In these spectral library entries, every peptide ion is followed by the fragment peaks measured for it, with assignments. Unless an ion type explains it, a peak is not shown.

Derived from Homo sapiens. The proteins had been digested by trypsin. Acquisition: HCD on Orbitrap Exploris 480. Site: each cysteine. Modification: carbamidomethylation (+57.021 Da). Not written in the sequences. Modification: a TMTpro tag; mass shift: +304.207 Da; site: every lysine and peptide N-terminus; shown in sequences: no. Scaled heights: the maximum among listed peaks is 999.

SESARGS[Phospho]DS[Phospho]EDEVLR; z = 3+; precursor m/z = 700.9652
175.119 999 y_1
305.214 209 cleaved tag
387.271 269 y_3
481.254 301 b_7-H3PO4²⁺
516.314 806 y_4
521.288 183 b_2
538.768 439 b_8-H3PO4²⁺
608.321 181 b_3
631.342 247 y_5
668.305 763 parent-H3PO4³⁺
744.302 176 b_11-H3PO4²⁺
829.405 549 y_7-H3PO4
944.436 228 y_8-H3PO4
Match probability: 0.95